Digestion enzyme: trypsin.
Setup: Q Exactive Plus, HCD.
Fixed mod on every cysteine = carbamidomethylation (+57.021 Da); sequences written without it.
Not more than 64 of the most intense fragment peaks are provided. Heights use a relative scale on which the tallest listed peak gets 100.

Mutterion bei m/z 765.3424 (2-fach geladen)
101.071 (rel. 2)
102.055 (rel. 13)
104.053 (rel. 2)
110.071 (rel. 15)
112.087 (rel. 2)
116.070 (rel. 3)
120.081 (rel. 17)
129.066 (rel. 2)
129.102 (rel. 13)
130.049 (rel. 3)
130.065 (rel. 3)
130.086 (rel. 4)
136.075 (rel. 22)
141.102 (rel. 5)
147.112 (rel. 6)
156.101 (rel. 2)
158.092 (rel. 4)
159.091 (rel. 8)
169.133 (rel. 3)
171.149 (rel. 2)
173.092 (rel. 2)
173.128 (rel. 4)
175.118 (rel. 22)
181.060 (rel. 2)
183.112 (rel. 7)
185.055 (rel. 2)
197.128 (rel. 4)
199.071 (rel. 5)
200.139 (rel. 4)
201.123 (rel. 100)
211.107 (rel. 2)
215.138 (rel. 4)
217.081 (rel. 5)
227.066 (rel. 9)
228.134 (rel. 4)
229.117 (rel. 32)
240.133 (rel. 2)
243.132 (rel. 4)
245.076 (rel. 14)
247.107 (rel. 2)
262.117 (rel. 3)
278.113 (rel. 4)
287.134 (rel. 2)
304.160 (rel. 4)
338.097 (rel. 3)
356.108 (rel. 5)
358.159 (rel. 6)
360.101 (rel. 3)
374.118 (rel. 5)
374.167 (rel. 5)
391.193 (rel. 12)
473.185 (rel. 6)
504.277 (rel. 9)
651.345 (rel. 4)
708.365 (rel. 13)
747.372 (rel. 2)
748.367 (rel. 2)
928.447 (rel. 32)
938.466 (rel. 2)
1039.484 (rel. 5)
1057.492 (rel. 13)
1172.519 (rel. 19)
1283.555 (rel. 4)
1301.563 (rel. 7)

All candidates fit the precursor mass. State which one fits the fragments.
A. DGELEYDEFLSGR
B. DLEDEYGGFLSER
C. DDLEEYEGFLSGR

Best fit: B
The matched b and y ions number 2 for A, 13 for B and 4 for C.

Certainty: confident
Annotation:
mz,ion
102.055,immonium E
112.087,immonium R-NH3
120.081,immonium F
136.075,immonium Y
158.092,y1-NH3
175.118,y1
199.071,int. SE-H2O
201.123,a2
211.107,b2-H2O
215.138,int. LE-CO
217.081,int. SE
227.066,int. ED-H2O
229.117,b2
243.132,int. LE
245.076,int. ED
262.117,int. GGF
278.113,int. YGG
287.134,y2-NH3
304.160,y2
356.108,int. EDE-H2O
358.159,b3
374.118,int. EDE
374.167,y3-NH3
391.193,y3
473.185,b4
504.277,y4
651.345,y5
708.365,y6
747.372,y7-H2O
748.367,y7-NH3
928.447,y8
1039.484,y9-H2O
1057.492,y9
1172.519,y10
1283.555,y11-H2O
1301.563,y11